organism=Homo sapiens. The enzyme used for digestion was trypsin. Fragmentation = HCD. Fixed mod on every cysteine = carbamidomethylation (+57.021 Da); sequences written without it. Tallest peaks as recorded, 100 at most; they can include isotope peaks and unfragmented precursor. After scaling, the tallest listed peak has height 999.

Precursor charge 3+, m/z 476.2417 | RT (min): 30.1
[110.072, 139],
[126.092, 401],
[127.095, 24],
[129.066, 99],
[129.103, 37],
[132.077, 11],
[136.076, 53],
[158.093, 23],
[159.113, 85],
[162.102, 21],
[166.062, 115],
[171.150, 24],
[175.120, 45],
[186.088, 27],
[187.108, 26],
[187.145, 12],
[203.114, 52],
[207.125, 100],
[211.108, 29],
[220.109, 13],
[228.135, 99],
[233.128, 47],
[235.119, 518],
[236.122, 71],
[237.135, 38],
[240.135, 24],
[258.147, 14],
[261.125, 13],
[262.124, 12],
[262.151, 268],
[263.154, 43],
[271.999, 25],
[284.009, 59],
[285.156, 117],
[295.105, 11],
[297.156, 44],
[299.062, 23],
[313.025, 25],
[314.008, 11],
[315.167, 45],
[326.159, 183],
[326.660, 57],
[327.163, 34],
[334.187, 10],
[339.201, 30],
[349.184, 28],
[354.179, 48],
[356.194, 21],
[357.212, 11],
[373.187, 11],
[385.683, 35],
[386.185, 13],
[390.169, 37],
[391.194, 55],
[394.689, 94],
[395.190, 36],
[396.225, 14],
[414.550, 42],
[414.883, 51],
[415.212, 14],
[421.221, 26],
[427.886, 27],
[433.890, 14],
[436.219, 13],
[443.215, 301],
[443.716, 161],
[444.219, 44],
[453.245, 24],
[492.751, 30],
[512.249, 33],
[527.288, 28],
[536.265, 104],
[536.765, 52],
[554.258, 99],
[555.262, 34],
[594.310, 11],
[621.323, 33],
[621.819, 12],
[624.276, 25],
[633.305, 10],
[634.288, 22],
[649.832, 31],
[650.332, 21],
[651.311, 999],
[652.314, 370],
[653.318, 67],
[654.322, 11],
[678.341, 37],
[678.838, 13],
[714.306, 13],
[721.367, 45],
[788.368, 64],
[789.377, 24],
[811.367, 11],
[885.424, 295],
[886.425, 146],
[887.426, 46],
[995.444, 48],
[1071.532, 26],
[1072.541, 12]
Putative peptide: AGGK(+42.01)SVPHPYESR
Confidence in the match: probable, 95%
Also possible: (+42.01)-AGGKSVPHPYESR (unlikely, 5%)
Modifications: acetylation on K4 | Formula: C62H95N19O20 | Calculated monoisotopic mass: 1425.7001 Da | Precursor mass error: +2.2 ppm | Bonds covered: 12 of 12 | Stretches of unproven order: none
Interpreted peaks for the leading candidate: y1 175.120, y2 262.151, y3 391.194, y4 554.258, y5 651.311, y5^2 326.159, y6 788.368, y6^2 394.689, y7 885.424, y7^2 443.215, y8^2 492.751, y9 1071.532, y9^2 536.265, y10^2 621.323, y10^3 414.550, y11^2 649.832, y12^2 678.341, b2 129.066, b3 186.088, b4 356.194, y3-H2O 373.187, y5-H2O 633.305, y5-NH3 634.288, y6-H2O^2 385.683, a3 158.093, internal SV-CO 159.113, internal SV 187.108, internal PH-CO 207.125, internal GK(+42.01) 228.135, internal PY-CO 233.128, internal PH 235.119, internal K(+42.01)S-H2O 240.135, internal K(+42.01)S 258.147, internal PY 261.125, internal GGK(+42.01) 285.156, internal GK(+42.01)S-H2O 297.156, internal GK(+42.01)S 315.167, internal VPH 334.187, internal K(+42.01)SV-H2O 339.201, internal K(+42.01)SV 357.212, internal PYE 390.169, internal SVPH 421.221, internal PHPYE 624.276, Imm-H 110.072, Imm-K(ac)-NH3 126.092, Imm-Y 136.076, Imm-K(ac)-NH3 iso1 127.095, internal PH iso1 236.122, y2 iso1 263.154, y5^2 iso1 326.660, y5^2 iso2 327.163, y6-H2O^2 iso1 386.185, y6^2 iso1 395.190, y10^3 iso1 414.883, y7^2 iso1 443.716, y7^2 iso2 444.219, y9^2 iso1 536.765, y4 iso1 555.262, y10^2 iso1 621.819, y11^2 iso1 650.332, y5 iso1 652.314, y5 iso2 653.318, y5 iso3 654.322, y12^2 iso1 678.838, y6 iso1 789.377, y7 iso1 886.425, y7 iso2 887.426, y9 iso1 1072.541